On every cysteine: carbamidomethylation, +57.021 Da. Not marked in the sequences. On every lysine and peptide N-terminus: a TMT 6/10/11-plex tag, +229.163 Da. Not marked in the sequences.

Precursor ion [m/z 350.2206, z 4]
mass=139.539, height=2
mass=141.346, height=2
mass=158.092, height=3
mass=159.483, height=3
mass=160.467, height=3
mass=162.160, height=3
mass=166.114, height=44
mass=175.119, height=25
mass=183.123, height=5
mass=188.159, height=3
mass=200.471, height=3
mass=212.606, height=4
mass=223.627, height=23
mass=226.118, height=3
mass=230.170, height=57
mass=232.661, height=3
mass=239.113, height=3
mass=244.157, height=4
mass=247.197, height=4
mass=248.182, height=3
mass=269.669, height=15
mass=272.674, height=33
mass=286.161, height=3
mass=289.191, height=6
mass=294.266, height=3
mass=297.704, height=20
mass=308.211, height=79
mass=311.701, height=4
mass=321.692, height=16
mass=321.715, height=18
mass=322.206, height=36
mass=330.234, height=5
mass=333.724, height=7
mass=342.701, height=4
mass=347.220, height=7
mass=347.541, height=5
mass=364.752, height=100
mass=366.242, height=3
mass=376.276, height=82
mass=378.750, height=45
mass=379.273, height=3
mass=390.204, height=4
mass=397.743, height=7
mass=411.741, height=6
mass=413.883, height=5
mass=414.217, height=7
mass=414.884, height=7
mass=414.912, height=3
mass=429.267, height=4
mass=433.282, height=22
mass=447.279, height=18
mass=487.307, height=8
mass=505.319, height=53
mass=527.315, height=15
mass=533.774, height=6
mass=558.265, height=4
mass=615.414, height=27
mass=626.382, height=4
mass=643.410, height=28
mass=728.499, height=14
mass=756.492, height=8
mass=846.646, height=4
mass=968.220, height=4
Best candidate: RTGVIHEK [confident]
Formula: C56[13C]8H110N16[15N]2O16
Share of listed intensity explained: 47%
Backbone bonds with an ion: 5 of 7
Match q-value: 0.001
Taxon: Homo sapiens
Order taken from the database: R1-G3
Fragment assignments:
mass=139.539, height=2 (?)
mass=141.346, height=2 (?)
mass=158.092, height=3 (?)
mass=159.483, height=3 (?)
mass=160.467, height=3 (?)
mass=162.160, height=3 (?)
mass=166.114, height=44 (?)
mass=175.119, height=25 (?)
mass=183.123, height=5 (?)
mass=188.159, height=3 (?)
mass=200.471, height=3 (?)
mass=212.606, height=4 (?)
mass=223.627, height=23 (?)
mass=226.118, height=3 (?)
mass=230.170, height=57 (whole tag)
mass=232.661, height=3 (?)
mass=239.113, height=3 (?)
mass=244.157, height=4 (y2-H2O++)
mass=247.197, height=4 (?)
mass=248.182, height=3 (?)
mass=269.669, height=15 (?)
mass=272.674, height=33 (b3++)
mass=286.161, height=3 (?)
mass=289.191, height=6 (?)
mass=294.266, height=3 (?)
mass=297.704, height=20 (?)
mass=308.211, height=79 (?)
mass=311.701, height=4 (?)
mass=321.692, height=16 (y3++)
mass=321.715, height=18 (?)
mass=322.206, height=36 (b4++)
mass=330.234, height=5 (?)
mass=333.724, height=7 (?)
mass=342.701, height=4 (?)
mass=347.220, height=7 (?)
mass=347.541, height=5 (?)
mass=364.752, height=100 (?)
mass=366.242, height=3 (?)
mass=376.276, height=82 (y1)
mass=378.750, height=45 (b5++)
mass=379.273, height=3 (?)
mass=390.204, height=4 (?)
mass=397.743, height=7 (?)
mass=411.741, height=6 (?)
mass=413.883, height=5 (?)
mass=414.217, height=7 (?)
mass=414.884, height=7 (?)
mass=414.912, height=3 (?)
mass=429.267, height=4 (?)
mass=433.282, height=22 (?)
mass=447.279, height=18 (b6++)
mass=487.307, height=8 (y2-H2O)
mass=505.319, height=53 (y2)
mass=527.315, height=15 (b3-NH3)
mass=533.774, height=6 (?)
mass=558.265, height=4 (?)
mass=615.414, height=27 (a4)
mass=626.382, height=4 (b4-NH3)
mass=643.410, height=28 (b4)
mass=728.499, height=14 (a5)
mass=756.492, height=8 (b5)
mass=846.646, height=4 (?)
mass=968.220, height=4 (?)

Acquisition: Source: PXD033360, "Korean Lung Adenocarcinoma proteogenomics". The sample analysed here came from Homo sapiens. Experimental condition: material: lung tissue; clinical group: never-smoker lung adenocarcinoma without EGFR or ALK alteration; extract: tryptic peptides, high-pH reversed-phase fraction, global proteome; fraction: 22. Digestion protease: trypsin. Spectra were recorded on Q Exactive using HCD fragmentation.